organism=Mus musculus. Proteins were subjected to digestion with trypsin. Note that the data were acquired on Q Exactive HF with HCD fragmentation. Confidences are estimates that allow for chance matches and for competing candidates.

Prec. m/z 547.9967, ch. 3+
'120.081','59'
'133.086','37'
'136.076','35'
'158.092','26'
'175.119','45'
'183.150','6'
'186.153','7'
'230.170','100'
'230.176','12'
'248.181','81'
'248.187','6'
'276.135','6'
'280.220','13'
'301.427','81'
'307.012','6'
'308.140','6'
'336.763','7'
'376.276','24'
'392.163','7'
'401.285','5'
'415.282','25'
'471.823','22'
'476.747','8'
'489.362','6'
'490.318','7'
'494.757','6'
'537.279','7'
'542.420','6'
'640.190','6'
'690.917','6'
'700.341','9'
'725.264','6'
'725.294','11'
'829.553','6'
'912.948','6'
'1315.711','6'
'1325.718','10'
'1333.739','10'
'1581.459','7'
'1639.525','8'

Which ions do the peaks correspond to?
F immonium at 120.081, Y immonium at 136.076, y1-NH3 at 158.092, y1 at 175.119, cleaved tag at 230.170, b3++ at 415.282, b4++ at 471.823, y4 at 537.279, b7++ at 690.917, y5 at 700.341, b3 at 829.553

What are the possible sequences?
[+229.1629]-K[+229.1629]LEIYFQSR
Estimated probability: 0.98

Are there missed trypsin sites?
The enzyme failed to cut after K1, giving a count of 1.